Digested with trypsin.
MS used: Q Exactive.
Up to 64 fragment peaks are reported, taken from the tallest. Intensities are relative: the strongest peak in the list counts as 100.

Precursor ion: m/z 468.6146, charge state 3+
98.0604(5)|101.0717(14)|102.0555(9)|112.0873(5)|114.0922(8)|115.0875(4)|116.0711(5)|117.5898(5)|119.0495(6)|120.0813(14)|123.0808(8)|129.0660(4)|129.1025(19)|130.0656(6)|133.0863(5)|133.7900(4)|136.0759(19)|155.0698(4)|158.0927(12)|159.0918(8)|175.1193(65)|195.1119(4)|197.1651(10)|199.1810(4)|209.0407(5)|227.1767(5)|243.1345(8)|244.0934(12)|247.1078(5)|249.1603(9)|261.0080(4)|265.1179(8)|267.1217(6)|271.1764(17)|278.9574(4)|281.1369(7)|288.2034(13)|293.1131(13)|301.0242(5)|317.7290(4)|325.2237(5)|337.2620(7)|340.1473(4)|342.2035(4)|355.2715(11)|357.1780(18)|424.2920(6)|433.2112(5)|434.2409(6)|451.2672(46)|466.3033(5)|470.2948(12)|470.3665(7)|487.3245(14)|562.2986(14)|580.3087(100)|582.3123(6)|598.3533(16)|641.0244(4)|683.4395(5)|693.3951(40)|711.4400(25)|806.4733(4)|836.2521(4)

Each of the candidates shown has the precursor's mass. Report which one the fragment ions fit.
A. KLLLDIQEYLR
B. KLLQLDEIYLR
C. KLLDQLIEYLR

The answer is C. How many b and y ions match? 5 for A, 6 for B and 10 for C.

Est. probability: 99%
Peak labels: 101.0717 [immonium Q] | 102.0555 [immonium E] | 112.0873 [immonium R-NH3] | 136.0759 [immonium Y] | 158.0927 [y1-NH3] | 175.1193 [y1] | 199.1810 [int LL-CO] | 227.1767 [int LL] | 243.1345 [int IE] | 244.0934 [int DQ] | 265.1179 [int EY-CO] | 271.1764 [y2-NH3] | 288.2034 [y2] | 293.1131 [int EY] | 337.2620 [b3-H2O] | 342.2035 [int LLD] | 355.2715 [b3] | 357.1780 [int LDQ] | 434.2409 [y3-NH3] | 451.2672 [y3] | 470.2948 [b4] | 562.2986 [y4-H2O] | 580.3087 [y4] | 598.3533 [b5] | 693.3951 [y5] | 711.4400 [b6] | 806.4733 [y6]